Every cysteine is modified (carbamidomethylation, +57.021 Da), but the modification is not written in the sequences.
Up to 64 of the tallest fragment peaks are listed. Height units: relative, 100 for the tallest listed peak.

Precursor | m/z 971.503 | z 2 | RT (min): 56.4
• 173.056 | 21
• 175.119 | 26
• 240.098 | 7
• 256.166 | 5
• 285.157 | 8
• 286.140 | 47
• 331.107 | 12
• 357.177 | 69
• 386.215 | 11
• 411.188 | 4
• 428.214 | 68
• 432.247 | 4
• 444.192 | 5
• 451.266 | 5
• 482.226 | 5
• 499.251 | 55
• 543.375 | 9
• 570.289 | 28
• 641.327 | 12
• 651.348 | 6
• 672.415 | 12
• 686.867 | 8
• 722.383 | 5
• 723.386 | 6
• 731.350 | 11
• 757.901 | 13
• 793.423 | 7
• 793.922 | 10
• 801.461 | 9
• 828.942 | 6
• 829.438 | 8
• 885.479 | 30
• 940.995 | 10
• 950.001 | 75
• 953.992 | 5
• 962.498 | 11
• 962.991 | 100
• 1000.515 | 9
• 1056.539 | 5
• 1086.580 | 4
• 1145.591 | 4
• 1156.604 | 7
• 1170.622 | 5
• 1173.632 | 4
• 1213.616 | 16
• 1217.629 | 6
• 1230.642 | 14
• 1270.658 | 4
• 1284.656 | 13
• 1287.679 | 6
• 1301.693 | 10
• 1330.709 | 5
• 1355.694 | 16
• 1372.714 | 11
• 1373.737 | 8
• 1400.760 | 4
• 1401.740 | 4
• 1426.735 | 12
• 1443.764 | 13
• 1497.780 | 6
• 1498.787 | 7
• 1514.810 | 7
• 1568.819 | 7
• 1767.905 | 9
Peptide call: (carb)-ELAAAAAAGGVSEEELVRR (confidence 0.99)
Mods: carbamylation on the N-terminus
Formula: C80H136N26O30
Calculated monoisotopic mass: 1940.9916 Da
Source protein: Tumor necrosis factor alpha-induced protein 2 (TNFAIP2, Q03169)
Position in protein: 103-121
Neutral mass: 1940.991 Da
Fragment assignments:
precursor-17^2+ 962.991
b3 357.177
b4 428.214
b5 499.251
b2 286.140
y18^2+ 885.479
b6 570.289
y1 175.119
b1 173.056
y13-17 1355.694
y11-17 1213.616
y11 1230.642
y14 1443.764
y12-17 1284.656
y15^2+ 757.901
y5 672.415
b7 641.327
y14-17 1426.735
precursor-18^2+ 962.498
y13 1372.714
y12 1301.693
y16^2+ isotope 793.922
y8-17 1000.515
y6 801.461
y4 543.375
b18 1767.905
int(AAAA) 285.157
y17^2+ isotope 829.438
y13^2+ 686.867
y16^2+ 793.423
y15 1514.810
y16-17 1568.819
y10-17 1156.604
y15-17 isotope 1498.787
y12^2+ 651.348
y15-17 1497.780
y17^2+ 828.942
y14^2+ 722.383
int(LAA) 256.166
y10 1173.632

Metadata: The sample originates from Homo sapiens. Sample details: clinical group: histologically normal; time: adult; material: monocytes; extract: basic reversed-phase peptide fractionation; method: basic reversed-phase fractionation, LTQ Orbitrap Elite; fraction: 20. Protein digestion was performed with trypsin. Ions fragmented via HCD.